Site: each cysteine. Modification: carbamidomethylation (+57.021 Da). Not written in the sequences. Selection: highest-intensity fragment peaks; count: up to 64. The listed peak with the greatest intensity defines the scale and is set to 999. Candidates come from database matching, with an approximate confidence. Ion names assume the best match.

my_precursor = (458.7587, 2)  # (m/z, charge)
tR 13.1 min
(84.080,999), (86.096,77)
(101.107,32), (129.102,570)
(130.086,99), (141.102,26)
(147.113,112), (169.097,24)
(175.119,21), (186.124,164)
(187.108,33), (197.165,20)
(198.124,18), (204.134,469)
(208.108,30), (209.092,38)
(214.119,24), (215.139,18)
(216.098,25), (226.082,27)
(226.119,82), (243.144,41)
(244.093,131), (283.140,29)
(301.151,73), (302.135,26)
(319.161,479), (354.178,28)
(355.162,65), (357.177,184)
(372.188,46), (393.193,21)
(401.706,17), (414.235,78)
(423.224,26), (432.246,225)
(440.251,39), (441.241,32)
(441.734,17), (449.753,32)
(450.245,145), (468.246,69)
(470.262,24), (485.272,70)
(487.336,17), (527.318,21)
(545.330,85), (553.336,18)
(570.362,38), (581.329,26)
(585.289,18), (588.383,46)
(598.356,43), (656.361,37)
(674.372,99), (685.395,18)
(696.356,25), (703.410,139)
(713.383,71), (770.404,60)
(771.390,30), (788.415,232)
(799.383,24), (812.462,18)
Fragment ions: [(147.11, "y1+ +K"), (204.13, "y2+ +G"), (319.16, "y3+ +N(deam)"), (432.25, "y4+ +I"), (545.33, "y5+ +I"), (674.37, "y6+ +E"), (788.42, "y7+ +N"), (243.14, "b2+ +KN"), (372.19, "b3+ +E"), (485.27, "b4+ +I"), (598.36, "b5+ +I"), (713.38, "b6+ +N(deam)"), (770.40, "b7+ +G"), (129.10, "y1-H2O+"), (130.09, "y1-NH3+"), (186.12, "y2-H2O+"), (187.11, "y2-NH3+"), (301.15, "y3-H2O+"), (302.14, "y3-NH3+"), (414.24, "y4-H2O+"), (656.36, "y6-H2O+"), (771.39, "y7-NH3+"), (226.12, "b2-NH3+"), (354.18, "b3-H2O+"), (355.16, "b3-NH3+"), (468.25, "b4-NH3+"), (581.33, "b5-NH3+"), (696.36, "b6-NH3+"), (101.11, "a1+"), (570.36, "a5+"), (449.75, "precursor-H2O++"), (450.25, "precursor-NH3++"), (216.10, "internal-NE-CO"), (226.08, "internal-NE-H2O"), (244.09, "internal-NE"), (357.18, "internal-NEI"), (470.26, "internal-NEII"), (84.08, "imm. K-NH3"), (86.10, "imm. L/I")]
Peptide call: KNEIIN(deam)GK (99%)
Precursor error: +0.3 ppm
Explained intensity: 88%
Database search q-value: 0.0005
Source protein: Rieske domain-containing protein (KIW84_025467, A0A9D5BDL3)
Position in protein: 233-240
Species: Pisum sativum
Observed mass: 915.503 Da
Residues whose order the peaks leave open: none

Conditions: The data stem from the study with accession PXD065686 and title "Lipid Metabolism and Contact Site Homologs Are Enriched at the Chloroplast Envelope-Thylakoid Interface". The material is from Lathyrus oleraceus. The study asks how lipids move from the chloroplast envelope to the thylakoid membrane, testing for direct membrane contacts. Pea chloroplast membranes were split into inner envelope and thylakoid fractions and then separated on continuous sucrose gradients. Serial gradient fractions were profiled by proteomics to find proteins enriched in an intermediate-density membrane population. Experimental condition: material: chloroplast membrane fraction; extract: sucrose gradient membrane fraction, in-gel tryptic digest. The proteins underwent trypsin digestion. Run on Orbitrap Eclipse.